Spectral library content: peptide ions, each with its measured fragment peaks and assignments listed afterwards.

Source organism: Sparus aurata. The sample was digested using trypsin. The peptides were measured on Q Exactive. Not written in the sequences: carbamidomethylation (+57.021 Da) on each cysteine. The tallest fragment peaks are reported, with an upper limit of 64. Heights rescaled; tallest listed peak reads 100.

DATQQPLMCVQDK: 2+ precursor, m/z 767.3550
	110.562 : 8.7
	125.472 : 9.2
	143.114 : 10.0
	159.076 : 18.6 <a2>
	179.370 : 11.8
	182.043 : 9.7
	187.072 : 20.1 <b2>
	190.248 : 8.7
	196.553 : 14.3
	212.103 : 10.3 <int TQ-H2O>
	225.405 : 10.5
	230.113 : 39.5 <int TQ>
	240.097 : 19.1
	257.124 : 14.7 <int QQ>
	264.794 : 9.7
	270.108 : 39.4 <b3-H2O>
	288.119 : 16.6 <b3>
	326.170 : 9.4
	327.746 : 9.6
	358.170 : 11.1 <int TQQ>
	381.141 : 11.9
	390.197 : 25.9 <y3>
	395.512 : 10.1
	398.165 : 30.0 <b4-H2O>
	411.699 : 10.2
	489.264 : 10.8 <y4>
	495.736 : 9.4 <y8^2>
	536.342 : 9.6
	544.236 : 12.5 <b5>
	649.296 : 21.0 <y5>
	729.337 : 11.8 <int PLMCVQ>
	736.371 : 11.5 <b7-H2O>
	780.333 : 17.1 <y6>
	786.188 : 10.4
	829.485 : 10.4
	844.367 : 21.0
	893.415 : 14.5 <y7>
	990.472 : 100.0 <y8>
	1101.500 : 24.7 <y9-NH3>
Confidence: 0.99

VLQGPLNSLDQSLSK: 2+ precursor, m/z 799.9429
	110.558 : 23.9
	129.102 : 28.7 <y1-H2O>
	144.404 : 31.9
	147.112 : 27.7 <y1>
	156.574 : 27.3
	159.358 : 23.2
	183.112 : 24.9
	185.164 : 76.1 <a2>
	213.159 : 29.5 <b2>
	228.134 : 24.9
	234.144 : 30.1 <y2>
	244.165 : 35.1
	323.136 : 20.9
	331.195 : 25.9
	358.142 : 30.5
	423.770 : 23.7
	442.251 : 29.2
	488.198 : 25.0
	601.223 : 26.7
	677.342 : 31.0 <y6>
	687.399 : 32.1
	690.660 : 30.6
	769.768 : 28.6
	786.196 : 36.3
	811.879 : 22.5
	849.261 : 24.3
	864.516 : 30.3
	870.431 : 71.6
	877.458 : 30.1 <y8>
	974.481 : 26.5 <y9-NH3>
	975.842 : 23.5
	983.517 : 51.3
	991.504 : 43.2 <y9>
	1035.494 : 25.4
	1082.463 : 24.6
	1082.580 : 23.5
	1201.634 : 35.5 <y11>
	1258.663 : 100.0 <y12>
	1260.673 : 29.6
	1529.251 : 24.8
Confidence: 0.99